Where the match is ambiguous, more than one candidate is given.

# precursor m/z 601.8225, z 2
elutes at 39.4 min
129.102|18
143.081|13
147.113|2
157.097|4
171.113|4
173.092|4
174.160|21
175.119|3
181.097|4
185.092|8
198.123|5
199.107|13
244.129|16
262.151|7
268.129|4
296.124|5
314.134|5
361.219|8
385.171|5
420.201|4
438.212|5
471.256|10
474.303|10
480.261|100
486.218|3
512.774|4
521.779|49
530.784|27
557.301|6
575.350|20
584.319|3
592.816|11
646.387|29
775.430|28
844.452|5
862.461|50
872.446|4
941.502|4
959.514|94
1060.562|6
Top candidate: AATPSEATLVSR
Estimated confidence: very high, 99%
Mods: none
Monoisotopic mass: 1201.6303 Da
Precursor error: +0.2 ppm
Bonds covered: 10 of 11
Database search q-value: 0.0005
Precursor neutral mass: 1201.630 Da
Order not fixed by the main ion series: none
Explained peaks:
129.102|18 <?>
143.081|13 <b2>
147.113|2 <?>
157.097|4 <int PS-CO>
171.113|4 <int TP-CO>
173.092|4 <int AT>
174.160|21 <?>
175.119|3 <y1>
181.097|4 <int TP-H2O>
185.092|8 <int PS>
198.123|5 <?>
199.107|13 <int TP>
244.129|16 <b3>
262.151|7 <y2>
268.129|4 <?>
296.124|5 <int PSE-H2O>
314.134|5 <int PSE>
361.219|8 <y3>
385.171|5 <int PSEA>
420.201|4 <?>
438.212|5 <?>
471.256|10 <y9-H2O++>
474.303|10 <y4>
480.261|100 <y9++>
486.218|3 <int PSEAT>
512.774|4 <?>
521.779|49 <y10-H2O++>
530.784|27 <y10++>
557.301|6 <y11-H2O++>
575.350|20 <y5>
584.319|3 <?>
592.816|11 <prec-H2O++>
646.387|29 <y6>
775.430|28 <y7>
844.452|5 <y8-H2O>
862.461|50 <y8>
872.446|4 <?>
941.502|4 <?>
959.514|94 <y9>
1060.562|6 <y10>

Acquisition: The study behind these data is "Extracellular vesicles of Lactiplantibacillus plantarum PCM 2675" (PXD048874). The sample: organism: Lactiplantibacillus plantarum; strain: PCM 2675; material: extracellular vesicles; medium: MRS agar. The digest was prepared with trypsin. The instrument in this experiment was Q Exactive HF.